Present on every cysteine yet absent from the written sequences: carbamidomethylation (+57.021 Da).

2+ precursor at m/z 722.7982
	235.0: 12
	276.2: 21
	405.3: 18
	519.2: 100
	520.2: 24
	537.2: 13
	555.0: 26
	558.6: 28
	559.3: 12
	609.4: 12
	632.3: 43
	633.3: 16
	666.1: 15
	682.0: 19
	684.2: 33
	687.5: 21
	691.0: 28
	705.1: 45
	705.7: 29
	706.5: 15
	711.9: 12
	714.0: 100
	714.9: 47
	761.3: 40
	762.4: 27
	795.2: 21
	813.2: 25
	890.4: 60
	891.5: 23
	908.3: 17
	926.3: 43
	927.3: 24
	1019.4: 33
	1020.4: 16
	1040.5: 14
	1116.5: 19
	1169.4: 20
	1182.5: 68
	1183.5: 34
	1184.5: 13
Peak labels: 276.2 (y2 +TR) | 405.3 (y3 +E) | 519.2 (y4 +N) | 632.3 (y5 +I) | 761.3 (y6 +E) | 890.4 (y7 +E) | 1019.4 (y8 +E) | 1182.5 (y9 +Y) | 684.2 (b5) | 813.2 (b6 +E) | 926.3 (b7 +I) | 1040.5 (b8 +N) | 1169.4 (b9 +E) | 537.2 (b4-18) | 666.1 (b5-18) | 795.2 (b6-18) | 908.3 (b7-18) | 235.0 (a2) | 714.0 (precursor-18^2) | 520.2 (y4 M+1) | 633.3 (y5 M+1) | 891.5 (y7 M+1) | 927.3 (b7 M+1) | 1020.4 (y8 M+1) | 1183.5 (y9 M+1)
Assignment: N[Deamidated]M[Oxidation]YEEEINETR - almost certain, 99%
Error: -0.4 ppm | Intensity explained: 70% | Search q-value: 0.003 | Organism: Mus musculus | Stretches of unproven order: N1-M2, T10-R11

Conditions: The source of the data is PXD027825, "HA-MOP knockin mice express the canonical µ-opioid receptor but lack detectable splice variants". This one is from Mus musculus. Recorded for this sample: material: brain HA immunoprecipitate, HA-MOP gel band; genotype: HA-MOP knock-in (HA-tagged Oprm1); treatment: morphine; dose: 30 mg/kg i.p; time: 30 min; extract: anti-HA immunoprecipitation, in-gel tryptic digest. The digestion used trypsin. Spectra from LTQ Orbitrap Velos, fragmentation method CID. The fragment scans are low resolution (about ±0.5 m/z).